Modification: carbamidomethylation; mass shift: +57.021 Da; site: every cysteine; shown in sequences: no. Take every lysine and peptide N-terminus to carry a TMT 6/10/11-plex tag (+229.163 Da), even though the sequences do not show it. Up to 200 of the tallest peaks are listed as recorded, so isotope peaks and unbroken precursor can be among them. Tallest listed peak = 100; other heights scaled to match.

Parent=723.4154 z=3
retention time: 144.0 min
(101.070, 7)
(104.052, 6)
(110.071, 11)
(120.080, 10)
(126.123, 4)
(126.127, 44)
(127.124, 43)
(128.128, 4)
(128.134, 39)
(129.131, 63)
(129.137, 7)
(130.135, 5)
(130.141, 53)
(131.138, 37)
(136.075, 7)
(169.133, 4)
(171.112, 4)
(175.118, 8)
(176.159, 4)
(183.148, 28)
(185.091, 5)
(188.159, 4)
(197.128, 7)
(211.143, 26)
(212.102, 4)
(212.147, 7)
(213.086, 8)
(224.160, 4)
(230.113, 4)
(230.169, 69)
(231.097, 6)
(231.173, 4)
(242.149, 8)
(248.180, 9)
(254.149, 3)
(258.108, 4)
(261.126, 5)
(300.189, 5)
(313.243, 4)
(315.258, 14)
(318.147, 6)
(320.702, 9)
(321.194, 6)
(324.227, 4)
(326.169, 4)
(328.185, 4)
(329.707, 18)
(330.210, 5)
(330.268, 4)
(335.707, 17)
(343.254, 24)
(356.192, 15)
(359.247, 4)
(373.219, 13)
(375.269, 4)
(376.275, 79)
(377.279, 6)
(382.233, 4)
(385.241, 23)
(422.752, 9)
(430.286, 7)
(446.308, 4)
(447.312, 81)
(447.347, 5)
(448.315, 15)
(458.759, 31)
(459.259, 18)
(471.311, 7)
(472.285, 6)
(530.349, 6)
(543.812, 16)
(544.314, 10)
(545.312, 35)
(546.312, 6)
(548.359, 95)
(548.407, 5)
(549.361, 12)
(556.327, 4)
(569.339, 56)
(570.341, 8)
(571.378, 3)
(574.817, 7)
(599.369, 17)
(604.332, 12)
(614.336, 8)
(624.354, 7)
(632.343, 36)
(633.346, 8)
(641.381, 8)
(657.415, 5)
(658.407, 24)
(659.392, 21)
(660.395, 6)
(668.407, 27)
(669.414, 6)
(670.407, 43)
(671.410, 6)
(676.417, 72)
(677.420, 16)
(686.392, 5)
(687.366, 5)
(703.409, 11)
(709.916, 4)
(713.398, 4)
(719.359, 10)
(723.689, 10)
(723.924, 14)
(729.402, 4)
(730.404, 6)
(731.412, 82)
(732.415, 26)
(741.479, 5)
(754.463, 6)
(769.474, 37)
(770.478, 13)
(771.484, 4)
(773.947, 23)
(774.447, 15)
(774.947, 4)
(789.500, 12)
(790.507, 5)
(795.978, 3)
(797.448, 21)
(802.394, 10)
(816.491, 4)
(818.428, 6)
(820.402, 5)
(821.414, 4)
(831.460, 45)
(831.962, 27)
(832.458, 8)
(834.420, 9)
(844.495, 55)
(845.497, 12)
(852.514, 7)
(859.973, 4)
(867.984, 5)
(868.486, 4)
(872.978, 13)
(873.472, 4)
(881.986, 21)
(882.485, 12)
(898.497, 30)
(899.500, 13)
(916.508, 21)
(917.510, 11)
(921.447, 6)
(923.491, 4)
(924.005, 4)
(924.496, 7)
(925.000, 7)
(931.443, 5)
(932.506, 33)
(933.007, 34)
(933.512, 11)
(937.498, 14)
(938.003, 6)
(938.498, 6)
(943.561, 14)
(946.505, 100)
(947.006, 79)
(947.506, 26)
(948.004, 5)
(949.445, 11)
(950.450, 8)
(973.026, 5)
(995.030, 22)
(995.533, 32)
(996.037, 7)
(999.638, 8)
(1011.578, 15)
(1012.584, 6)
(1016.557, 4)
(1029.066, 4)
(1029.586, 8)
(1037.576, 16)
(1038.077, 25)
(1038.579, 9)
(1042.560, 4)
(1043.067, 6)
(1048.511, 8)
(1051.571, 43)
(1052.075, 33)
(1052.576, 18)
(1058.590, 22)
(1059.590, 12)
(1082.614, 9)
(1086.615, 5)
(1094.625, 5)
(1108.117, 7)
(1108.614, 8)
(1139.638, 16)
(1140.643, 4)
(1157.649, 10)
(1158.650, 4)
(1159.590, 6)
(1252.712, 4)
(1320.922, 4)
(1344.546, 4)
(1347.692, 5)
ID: LQQAVM[Oxidation]LGALTEVPVPTR - 99%
Mods: oxidation on M6 | Monoisotopic mass: 2167.2238 Da | Precursor mass error: +0.3 ppm | Intensity explained: 30% | Backbone bonds with an ion: 16 of 17 | Species: Felis catus | Neutral mass: 2167.224 Da
Peak labels:
101.07: imm. Q
104.05: imm. M
126.12: tag reporter
126.13: tag reporter
127.12: tag reporter
128.13: tag reporter
128.13: tag reporter
129.13: tag reporter
129.14: tag reporter
130.14: tag reporter
130.14: tag reporter
131.14: tag reporter
175.12: y1
230.17: tag ion
231.17: tag ion isotope
242.15: internal LGA
315.26: a1
318.15: internal AVM[Oxidation]
326.17: internal EVP
343.25: b1
356.19: y3-NH3
373.22: y3
471.31: b2
472.29: y4
569.34: y5
570.34: y5 isotope
571.38: a3
599.37: b3
668.41: y6
669.41: y6 isotope
670.41: b4
671.41: b4 isotope
741.48: a5
769.47: b5
770.48: b5 isotope
771.48: b5 2nd isotope
797.45: y7
852.51: b6-CH4SO
898.50: y8
899.50: y8 isotope
916.51: b6
917.51: b6 isotope
1011.58: y9
1012.58: y9 isotope
1029.59: b7
1082.61: y10
1086.62: b8
1139.64: y11
1140.64: y11 isotope
1157.65: b9
1158.65: b9 isotope
1252.71: y12

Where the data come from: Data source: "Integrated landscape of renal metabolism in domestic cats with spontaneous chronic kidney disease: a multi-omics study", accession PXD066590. The analysed material came from Felis catus. The study profiles metabolic reprogramming in the kidneys of domestic cats with spontaneous chronic kidney disease, comparing healthy controls, early-stage (IRIS 1/2) and late-stage (IRIS 3/4) CKD. Renal cortex and medulla proteomes were measured with TMT 6-plex multiplexing, with pooled reference channels in every set, alongside serum metabolomics and tissue RNA-seq. The sample: material: kidney cortex. The sample was digested using trypsin. Note that the instrument was Orbitrap Fusion Lumos.